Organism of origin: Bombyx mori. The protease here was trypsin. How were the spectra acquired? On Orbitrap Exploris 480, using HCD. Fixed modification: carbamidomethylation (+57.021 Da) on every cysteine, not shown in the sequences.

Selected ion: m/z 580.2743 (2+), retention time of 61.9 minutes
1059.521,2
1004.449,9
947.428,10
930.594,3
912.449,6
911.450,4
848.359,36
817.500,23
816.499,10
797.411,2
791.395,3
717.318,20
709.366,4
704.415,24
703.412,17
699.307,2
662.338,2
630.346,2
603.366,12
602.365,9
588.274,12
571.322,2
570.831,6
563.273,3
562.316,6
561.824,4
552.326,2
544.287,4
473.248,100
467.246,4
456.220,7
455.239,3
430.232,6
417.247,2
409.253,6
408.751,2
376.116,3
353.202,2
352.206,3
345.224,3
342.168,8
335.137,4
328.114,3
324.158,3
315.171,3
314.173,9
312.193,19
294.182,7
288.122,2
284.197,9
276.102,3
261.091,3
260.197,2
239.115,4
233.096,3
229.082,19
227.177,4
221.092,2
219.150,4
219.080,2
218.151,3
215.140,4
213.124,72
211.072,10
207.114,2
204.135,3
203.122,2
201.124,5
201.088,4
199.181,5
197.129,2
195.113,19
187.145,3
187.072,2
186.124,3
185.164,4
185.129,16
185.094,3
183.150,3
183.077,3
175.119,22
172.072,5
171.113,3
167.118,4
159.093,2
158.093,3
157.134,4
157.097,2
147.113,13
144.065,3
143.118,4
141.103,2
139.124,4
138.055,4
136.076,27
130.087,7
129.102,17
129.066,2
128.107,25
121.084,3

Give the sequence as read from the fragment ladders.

Charge 2+ and m/z 580.2743 put the neutral mass of the precursor at 1158.534 Da.

y series read C-terminus first; origin at water plus a proton (19.018):
y1 175.119: +156.101 = R
y 473.248: +298.129 = an open gap
y 588.274: +115.026 = D
y 717.318: +129.044 = E
y 848.359: +131.041 = M
y 947.428: +99.069 = V
y 1004.449: +57.021 = G
How far from the last y ion to MH+? 155.09 = L/I with the terminal +42.01

b series read N-terminus first; origin at a proton (1.007):
b 213.124: +212.117 = an open gap
b 312.193: +99.069 = V

The steps fix [+42.0106]-LGVMED[298.129 Da]R, where a mass stands for residues that they leave open. Each L may be isoleucine.

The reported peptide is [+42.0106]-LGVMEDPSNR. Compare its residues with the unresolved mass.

Gap 298.129 -> PSN (298.128)
Total: 1158.534 Da calculated, 1158.534 Da from the precursor.

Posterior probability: 85%
Peak assignments: 128.107 (a_1), 129.102 (int GV-CO), 157.097 (int GV), 158.093 (y_1-NH3), 175.119 (y_1), 185.094 (int PS), 185.129 (a_2), 195.113 (b_2-H2O), 213.124 (b_2), 233.096 (int ME-CO), 261.091 (int ME), 284.197 (a_3), 294.182 (b_3-H2O), 312.193 (b_3), 376.116 (int MED), 455.239 (y_4-H2O), 456.220 (y_4-NH3), 473.248 (y_4), 588.274 (y_5), 699.307 (y_6-H2O), 717.318 (y_6), 848.359 (y_7), 947.428 (y_8), 1004.449 (y_9)